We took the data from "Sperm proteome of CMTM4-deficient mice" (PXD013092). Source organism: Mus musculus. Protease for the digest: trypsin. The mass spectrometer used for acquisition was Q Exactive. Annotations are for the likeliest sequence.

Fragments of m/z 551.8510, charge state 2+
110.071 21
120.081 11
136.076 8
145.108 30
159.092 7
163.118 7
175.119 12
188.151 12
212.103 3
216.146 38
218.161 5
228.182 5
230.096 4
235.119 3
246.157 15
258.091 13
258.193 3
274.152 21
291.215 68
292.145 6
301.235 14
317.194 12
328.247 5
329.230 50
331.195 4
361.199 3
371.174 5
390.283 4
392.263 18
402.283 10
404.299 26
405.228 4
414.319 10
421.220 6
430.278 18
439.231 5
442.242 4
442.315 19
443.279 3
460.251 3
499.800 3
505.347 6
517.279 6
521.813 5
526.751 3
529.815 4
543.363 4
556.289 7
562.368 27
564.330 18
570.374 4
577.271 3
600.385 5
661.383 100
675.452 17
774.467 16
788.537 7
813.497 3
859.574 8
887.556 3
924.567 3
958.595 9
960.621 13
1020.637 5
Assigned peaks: cleaved tag = 145.108; a1+ = 188.151; b1+ = 216.146; int(PC[+57.0215]-CO) = 230.096; int(PC[+57.0215]) = 258.091; y1+ = 291.215; a2+ = 301.235; b2+ = 329.230; y4++ = 331.195; int(LPC[+57.0215]) = 371.174; y2+ = 404.299; a3+ = 414.319; b3+ = 442.315; y3+ = 564.330; y4+ = 661.383; y5+ = 774.467; y6+ = 887.556
Suggested sequence: [+144.1021]-AILPC[+57.0215]IK[+144.1021] (prob. 45%) / [+144.1021]-AIIPC[+57.0215]IK[+144.1021] (prob. 45%)